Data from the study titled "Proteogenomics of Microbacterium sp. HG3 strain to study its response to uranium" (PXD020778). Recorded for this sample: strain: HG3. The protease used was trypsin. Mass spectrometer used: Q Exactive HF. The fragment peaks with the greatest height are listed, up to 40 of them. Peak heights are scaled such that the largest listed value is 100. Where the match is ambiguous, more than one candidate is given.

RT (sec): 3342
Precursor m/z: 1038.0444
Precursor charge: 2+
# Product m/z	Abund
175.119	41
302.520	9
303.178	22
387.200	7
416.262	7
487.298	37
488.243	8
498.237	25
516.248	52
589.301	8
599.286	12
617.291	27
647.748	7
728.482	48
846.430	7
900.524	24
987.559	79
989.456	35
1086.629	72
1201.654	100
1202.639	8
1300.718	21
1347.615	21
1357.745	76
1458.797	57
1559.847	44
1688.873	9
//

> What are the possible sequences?
1. [-17.0265]-QFKETTGVDVSGDKIALQR | very strong, 99%

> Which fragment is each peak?
175.119: y(1), 303.178: y(2), 387.200: b(3), 416.262: y(3), 487.298: y(4), 498.237: b(4)-H2O, 516.248: b(4), 589.301: a(5), 599.286: b(5)-H2O, 617.291: b(5), 728.482: y(6), 900.524: y(8), 987.559: y(9), 989.456: b(9), 1086.629: y(10), 1201.654: y(11), 1300.718: y(12), 1347.615: b(13), 1357.745: y(13), 1458.797: y(14), 1559.847: y(15), 1688.873: y(16)

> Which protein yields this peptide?
Chaperone protein DnaK (dnaK_2, A0A4Y4B644, Microbacterium maritypicum), residues 219 to 237 (not unique: other genes encoding it, 1).

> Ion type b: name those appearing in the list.
b3, b4, b5, b9 and b13.